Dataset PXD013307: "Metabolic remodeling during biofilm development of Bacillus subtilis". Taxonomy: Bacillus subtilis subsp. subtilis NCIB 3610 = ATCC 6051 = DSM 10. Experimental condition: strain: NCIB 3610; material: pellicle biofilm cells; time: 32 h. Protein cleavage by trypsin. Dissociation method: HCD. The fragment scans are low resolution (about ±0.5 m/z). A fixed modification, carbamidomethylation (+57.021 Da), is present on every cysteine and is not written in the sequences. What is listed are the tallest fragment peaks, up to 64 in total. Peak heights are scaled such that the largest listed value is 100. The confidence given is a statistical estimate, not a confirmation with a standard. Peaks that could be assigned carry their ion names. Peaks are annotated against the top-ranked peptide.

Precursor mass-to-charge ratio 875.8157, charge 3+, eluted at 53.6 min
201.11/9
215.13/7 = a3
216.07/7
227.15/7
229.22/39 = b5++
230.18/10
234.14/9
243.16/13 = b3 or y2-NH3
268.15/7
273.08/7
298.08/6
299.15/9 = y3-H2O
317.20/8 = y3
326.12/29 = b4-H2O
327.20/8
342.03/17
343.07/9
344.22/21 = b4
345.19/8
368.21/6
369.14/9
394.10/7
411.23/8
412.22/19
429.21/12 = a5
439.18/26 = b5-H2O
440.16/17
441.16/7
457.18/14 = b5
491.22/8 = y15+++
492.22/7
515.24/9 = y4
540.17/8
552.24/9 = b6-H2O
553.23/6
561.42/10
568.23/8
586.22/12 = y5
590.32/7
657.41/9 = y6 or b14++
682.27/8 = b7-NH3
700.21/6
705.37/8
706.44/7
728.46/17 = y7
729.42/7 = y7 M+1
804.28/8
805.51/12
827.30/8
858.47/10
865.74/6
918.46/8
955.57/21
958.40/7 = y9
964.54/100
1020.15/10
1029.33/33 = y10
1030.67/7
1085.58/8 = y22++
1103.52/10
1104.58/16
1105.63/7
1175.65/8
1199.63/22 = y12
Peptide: AGNTIIEPTSGNTGIGLAMVAAAK[Butyryl]GLK
Probability: 0.40
Other candidates: nothing close
Measured neutral mass: 2624.425 Da